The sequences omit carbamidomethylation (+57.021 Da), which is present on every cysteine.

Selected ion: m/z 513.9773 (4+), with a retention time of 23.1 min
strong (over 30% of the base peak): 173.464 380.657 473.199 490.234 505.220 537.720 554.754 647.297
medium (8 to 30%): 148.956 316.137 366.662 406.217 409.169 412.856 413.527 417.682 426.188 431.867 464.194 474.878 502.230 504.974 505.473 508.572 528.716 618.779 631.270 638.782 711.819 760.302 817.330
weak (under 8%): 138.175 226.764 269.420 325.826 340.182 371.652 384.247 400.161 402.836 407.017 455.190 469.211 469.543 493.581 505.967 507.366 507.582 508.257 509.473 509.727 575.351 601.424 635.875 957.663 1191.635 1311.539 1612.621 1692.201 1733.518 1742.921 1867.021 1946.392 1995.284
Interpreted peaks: 340.182 = y6(2+) | 490.234 = y9(2+) | 554.754 = y10(2+) | 618.779 = y11(2+) | 412.856 = y11(3+) | 647.297 = y12(2+) | 431.867 = y12(3+) | 711.819 = y13(2+) | 474.878 = y13(3+) | 502.230 = b4 | 631.270 = b5 | 316.137 = b5(2+) | 760.302 = b6 | 380.657 = b6(2+) | 817.330 = b7 | 409.169 = b7(2+) | 473.199 = b8(2+) | 537.720 = b9(2+) | 638.782 = y12-NH3(2+) | 371.652 = b6-H2O(2+) | 400.161 = b7-H2O(2+) | 464.194 = b8-H2O(2+) | 528.716 = b9-H2O(2+) | 509.473 = prec-H2O(4+) | 509.727 = prec-NH3(4+)
Interpretation: SREEEEGQEGQDAM(+15.99)SRAK [0.90]
Modified residues: oxidation on M14 | Molecular formula: C78H129N27O36S | Monoisotopic mass: 2051.8814 Da | Bond coverage: 7 of 17 | From protein: Protein unc-13 homolog A (Unc13a, Q4KUS2) | Location: 440-457 | Order not fixed by the main ion series: S1-E4, G10-D12, A13-K18

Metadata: The material is from Mus musculus. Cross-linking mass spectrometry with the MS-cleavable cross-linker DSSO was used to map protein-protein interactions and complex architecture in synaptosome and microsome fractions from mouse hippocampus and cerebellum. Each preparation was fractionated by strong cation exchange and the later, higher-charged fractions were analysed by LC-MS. The sample: run type: fraction series; strain: C57BL/6; material: hippocampus; extract: synaptosome fraction; treatment: DSSO cross-linking; fraction: SCX fraction 19. Proteins were subjected to digestion with trypsin. The instrument was LTQ Orbitrap Elite, and the fragmentation method was CID.